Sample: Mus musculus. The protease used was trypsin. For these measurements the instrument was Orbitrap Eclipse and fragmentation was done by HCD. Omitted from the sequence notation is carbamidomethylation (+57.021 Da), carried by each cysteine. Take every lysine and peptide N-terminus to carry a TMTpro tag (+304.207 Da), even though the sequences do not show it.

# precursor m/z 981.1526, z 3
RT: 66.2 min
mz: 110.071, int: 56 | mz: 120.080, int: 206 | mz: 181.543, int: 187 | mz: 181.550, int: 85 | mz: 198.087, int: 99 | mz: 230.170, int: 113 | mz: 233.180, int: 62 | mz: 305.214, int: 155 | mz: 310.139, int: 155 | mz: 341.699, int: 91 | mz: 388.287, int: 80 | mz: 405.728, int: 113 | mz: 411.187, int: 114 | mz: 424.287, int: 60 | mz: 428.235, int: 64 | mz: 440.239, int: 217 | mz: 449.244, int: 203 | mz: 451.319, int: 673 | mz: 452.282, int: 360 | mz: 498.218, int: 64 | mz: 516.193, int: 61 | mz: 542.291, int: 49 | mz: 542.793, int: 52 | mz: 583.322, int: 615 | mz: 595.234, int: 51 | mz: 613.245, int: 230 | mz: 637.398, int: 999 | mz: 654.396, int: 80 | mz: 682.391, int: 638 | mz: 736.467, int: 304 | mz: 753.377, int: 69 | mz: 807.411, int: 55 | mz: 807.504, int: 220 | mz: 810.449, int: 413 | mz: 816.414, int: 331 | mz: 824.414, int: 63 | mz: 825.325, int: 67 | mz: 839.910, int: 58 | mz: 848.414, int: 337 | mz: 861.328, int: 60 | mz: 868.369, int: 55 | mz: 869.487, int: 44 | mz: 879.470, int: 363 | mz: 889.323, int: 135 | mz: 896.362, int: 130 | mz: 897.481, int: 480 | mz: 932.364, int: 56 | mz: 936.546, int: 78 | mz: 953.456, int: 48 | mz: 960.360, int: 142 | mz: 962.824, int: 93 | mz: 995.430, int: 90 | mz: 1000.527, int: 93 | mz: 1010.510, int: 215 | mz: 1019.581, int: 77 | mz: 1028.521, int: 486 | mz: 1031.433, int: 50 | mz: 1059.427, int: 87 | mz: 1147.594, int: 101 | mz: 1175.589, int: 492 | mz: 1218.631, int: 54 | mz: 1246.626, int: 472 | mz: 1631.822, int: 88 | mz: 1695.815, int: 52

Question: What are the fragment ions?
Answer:
637.398 → y2+
451.319 → y1+
682.391 → b3+
583.322 → b2+
1175.589 → b7+
1028.521 → b6+
897.481 → b5+
1246.626 → b8+
810.449 → b4+
879.470 → b5-H2O+
452.282 → b1+
848.414 → y12++
816.414 → y12-CH4SO++
736.467 → y3+
613.245 → internal PPDTSD
807.504 → y4+
1010.510 → b6-H2O+
120.080 → imm. F
305.214 → whole tag
310.139 → internal PPD
411.187 → internal PPDT
1147.594 → a7+
1000.527 → a6+
1631.822 → y12-CH4SO+
654.396 → a3+
936.546 → y5+
1019.581 → y6-CH4SO+
498.218 → internal PPDTS
516.193 → internal PDTSD
424.287 → a1+
1218.631 → a8+
1695.815 → y12+
542.793 → y6++ iso1
542.291 → y6++
869.487 → a5+

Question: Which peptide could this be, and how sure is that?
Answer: {"FMVQSMFAPPDTSDM(+15.99)EAVWK": "99%"}

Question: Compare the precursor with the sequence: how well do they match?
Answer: We calculate m/z 981.1525, so the error is +0.1 ppm.

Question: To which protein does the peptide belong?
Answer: Vesicle-associated membrane protein-associated protein B (Vapb, Q9QY76), residues 88 to 107.

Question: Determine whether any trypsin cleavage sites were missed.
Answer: Missed cleavages: none.

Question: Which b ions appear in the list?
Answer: b1, b2, b3, b4, b5, b6, b7 and b8.